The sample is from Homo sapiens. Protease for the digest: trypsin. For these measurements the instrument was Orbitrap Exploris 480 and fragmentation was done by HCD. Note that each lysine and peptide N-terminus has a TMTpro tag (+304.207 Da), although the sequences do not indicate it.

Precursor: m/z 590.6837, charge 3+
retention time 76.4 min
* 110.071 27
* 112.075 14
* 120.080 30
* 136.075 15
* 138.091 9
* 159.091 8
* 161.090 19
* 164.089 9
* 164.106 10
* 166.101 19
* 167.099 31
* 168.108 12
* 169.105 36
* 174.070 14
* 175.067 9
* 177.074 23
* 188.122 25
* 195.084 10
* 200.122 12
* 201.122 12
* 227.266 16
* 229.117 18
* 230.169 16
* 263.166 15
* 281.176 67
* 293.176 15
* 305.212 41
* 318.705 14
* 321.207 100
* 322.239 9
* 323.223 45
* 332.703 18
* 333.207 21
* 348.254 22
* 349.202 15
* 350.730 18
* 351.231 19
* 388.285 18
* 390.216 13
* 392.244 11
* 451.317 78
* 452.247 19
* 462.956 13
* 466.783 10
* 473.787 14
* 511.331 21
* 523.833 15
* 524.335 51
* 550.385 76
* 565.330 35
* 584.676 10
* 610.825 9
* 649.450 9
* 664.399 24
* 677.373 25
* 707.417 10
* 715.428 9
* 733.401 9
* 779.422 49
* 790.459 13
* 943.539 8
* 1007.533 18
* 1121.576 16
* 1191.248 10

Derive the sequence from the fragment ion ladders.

With m/z 590.6837 and charge 3+, the precursor has a neutral mass of 1769.029 Da.

The y series is read from the C-terminus and starts from water plus a proton (19.018):
y1 451.317: +432.299 = K(+304.21)
y2 550.385: +99.068 = V
y3 649.450: +99.065 = V
Last y ion to MH+: 1120.59 = a gap of unknown composition

b series from the N-terminal end, starting value H+ (1.007):
b1 452.247: +451.240 = M(+15.99) with the terminal +304.21
b2 565.330: +113.083 = L/I
b3 664.399: +99.069 = V
b4 779.422: +115.023 = D
b6 1007.533: +228.111 = maybe D + L/I, or E + V, or M + P; order not shown
b7 1121.576: +114.043 = N
Delta mass, final b ion to full peptide (MH+ minus water): 630.45 = a gap of unknown composition

These singly charged ions give only part of the sequence: M(+15.99)LVD[228.111 Da]NVVK. Each L may be isoleucine.

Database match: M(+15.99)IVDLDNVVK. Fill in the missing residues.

LD accounts for the 228.111 gap (calc. 228.111).
Whole peptide: calculated 1769.025 Da, measured 1769.029.

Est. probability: 99%
Fragment ions:
mz,ion
451.32,y1
550.39,y2
649.45,y3
452.25,b1
565.33,b2
664.40,b3
779.42,b4
1007.53,b6
1121.58,b7
715.43,b4-CH4SO
943.54,b6-CH4SO
584.68,precursor-H2O³⁺
305.21,whole tag